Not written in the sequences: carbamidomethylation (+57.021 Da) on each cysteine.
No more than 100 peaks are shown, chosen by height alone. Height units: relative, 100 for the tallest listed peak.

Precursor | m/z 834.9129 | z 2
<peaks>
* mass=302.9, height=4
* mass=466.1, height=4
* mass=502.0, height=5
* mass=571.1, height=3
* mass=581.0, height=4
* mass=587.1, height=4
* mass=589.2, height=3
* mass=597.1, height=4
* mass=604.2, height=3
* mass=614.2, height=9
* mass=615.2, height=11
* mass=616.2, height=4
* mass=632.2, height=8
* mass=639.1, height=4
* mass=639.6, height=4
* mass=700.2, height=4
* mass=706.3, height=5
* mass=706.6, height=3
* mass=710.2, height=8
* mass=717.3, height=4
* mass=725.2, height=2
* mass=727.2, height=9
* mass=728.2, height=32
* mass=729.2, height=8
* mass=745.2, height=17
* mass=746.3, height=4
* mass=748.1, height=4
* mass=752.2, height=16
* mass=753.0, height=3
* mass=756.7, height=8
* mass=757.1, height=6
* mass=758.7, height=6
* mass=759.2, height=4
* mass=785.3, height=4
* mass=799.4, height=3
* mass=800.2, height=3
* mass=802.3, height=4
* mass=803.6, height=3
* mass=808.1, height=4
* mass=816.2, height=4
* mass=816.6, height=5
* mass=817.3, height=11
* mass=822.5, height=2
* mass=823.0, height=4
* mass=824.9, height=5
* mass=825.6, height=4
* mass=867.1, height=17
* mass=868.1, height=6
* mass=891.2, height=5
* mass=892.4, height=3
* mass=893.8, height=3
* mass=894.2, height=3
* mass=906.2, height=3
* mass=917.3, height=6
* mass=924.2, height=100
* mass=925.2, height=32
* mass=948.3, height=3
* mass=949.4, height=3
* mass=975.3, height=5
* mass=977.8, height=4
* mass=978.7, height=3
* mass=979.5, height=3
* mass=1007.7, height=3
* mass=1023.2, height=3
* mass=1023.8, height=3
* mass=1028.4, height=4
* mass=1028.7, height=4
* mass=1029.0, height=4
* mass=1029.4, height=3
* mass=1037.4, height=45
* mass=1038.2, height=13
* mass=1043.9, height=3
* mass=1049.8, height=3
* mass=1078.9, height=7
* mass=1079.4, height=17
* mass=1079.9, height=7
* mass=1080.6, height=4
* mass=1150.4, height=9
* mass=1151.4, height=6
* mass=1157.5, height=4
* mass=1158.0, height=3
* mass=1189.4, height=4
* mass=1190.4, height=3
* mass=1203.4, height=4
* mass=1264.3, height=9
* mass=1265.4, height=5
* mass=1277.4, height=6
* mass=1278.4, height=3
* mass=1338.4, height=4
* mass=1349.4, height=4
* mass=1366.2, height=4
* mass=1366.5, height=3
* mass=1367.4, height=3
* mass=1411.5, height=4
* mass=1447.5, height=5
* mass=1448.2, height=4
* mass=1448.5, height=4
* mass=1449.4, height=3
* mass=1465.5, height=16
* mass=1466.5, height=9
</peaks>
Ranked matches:
1. GVTFNLIGDGNDYVGK: 0.99
Modified residues: none
Chemical formula: C74H113N19O25
Theoretical neutral mass: 1667.8155 Da
Precursor error: -2.5 ppm
Matched intensity: 65%
Cleavages seen: 12 of 15
Precursor neutral mass: 1667.811 Da
Peak labels:
y3	302.9
y4	466.1
b5-NH3	502.0
y5	581.0
a6	604.2
b6-H2O	614.2
b6-NH3	615.2
b6-NH3 isotope	616.2
b6	632.2
a7	717.3
b7-H2O	727.2
b7-NH3	728.2
b7-NH3 isotope	729.2
b7	745.2
b7 isotope	746.3
y7	752.2
y7 isotope	753.0
y14 2+	756.7
b8-NH3	785.3
b8	802.3
y8	867.1
y8 isotope	868.1
y9-H2O	906.2
b9	917.3
y9	924.2
y9 isotope	925.2
y10	1037.4
y10 isotope	1038.2
y11	1150.4
y11 isotope	1151.4
b12	1203.4
y12	1264.3
y12 isotope	1265.4
b13-NH3	1349.4
b13	1366.5
b13 isotope	1367.4
y13	1411.5
b14-H2O	1447.5
b14	1465.5
b14 isotope	1466.5

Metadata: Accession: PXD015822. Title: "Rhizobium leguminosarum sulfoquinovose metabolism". Sample from Rhizobium cf. leguminosarum. Digestion was done with trypsin. MS2 spectra: CID, acquired on LTQ Orbitrap Elite. MS2 resolution: low (0.5 m/z tolerance).